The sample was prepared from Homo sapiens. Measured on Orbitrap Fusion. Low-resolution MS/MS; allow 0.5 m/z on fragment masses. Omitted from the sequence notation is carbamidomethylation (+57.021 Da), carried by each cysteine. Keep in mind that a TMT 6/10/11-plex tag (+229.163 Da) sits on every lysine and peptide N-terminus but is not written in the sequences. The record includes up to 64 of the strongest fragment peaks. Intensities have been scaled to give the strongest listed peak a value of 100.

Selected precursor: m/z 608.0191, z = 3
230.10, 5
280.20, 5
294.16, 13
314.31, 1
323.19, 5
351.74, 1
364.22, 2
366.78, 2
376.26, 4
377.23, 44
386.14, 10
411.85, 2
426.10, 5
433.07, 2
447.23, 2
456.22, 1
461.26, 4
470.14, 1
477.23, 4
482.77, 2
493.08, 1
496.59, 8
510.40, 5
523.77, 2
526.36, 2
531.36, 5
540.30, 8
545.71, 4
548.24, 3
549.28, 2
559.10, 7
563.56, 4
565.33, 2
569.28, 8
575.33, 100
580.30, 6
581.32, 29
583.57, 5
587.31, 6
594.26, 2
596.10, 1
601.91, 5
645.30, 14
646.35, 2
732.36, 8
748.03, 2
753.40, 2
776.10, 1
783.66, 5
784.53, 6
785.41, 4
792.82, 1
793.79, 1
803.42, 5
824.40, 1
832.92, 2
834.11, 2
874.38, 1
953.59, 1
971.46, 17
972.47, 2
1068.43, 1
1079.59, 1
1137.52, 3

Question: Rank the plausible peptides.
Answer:
1) KPS[Phospho]PAASPATK (confidence 99%)

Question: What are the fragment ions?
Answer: 294.16 is b_1 2+, 323.19 is y_4 2+, 366.78 is y_5 2+, 376.26 is y_1, 377.23 is b_3-H3PO4 2+, 461.26 is b_5-H3PO4 2+, 477.23 is y_2, 496.59 is b_6-H3PO4 2+, 510.40 is b_5 2+, 540.30 is b_7-H3PO4 2+, 545.71 is b_6 2+, 548.24 is y_3, 569.28 is y_10-H3PO4 2+, 575.33 is parent-H3PO4 3+, 580.30 is b_7-H2O 2+, 587.31 is b_1, 645.30 is y_4, 646.35 is y_4 13C, 732.36 is y_5, 753.40 is b_3-H3PO4, 803.42 is y_6, 874.38 is y_7, 971.46 is y_8, 972.47 is y_8 13C, 1079.59 is b_7-H3PO4, 1137.52 is y_10-H3PO4

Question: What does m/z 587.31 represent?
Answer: m/z 587.31 is labelled b_1, which refers to the first residue (K), charge 1+.

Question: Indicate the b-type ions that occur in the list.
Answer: b1, b5 and b6.

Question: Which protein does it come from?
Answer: MICAL-like protein 1 (MICALL1, Q8N3F8), residues 638 to 648.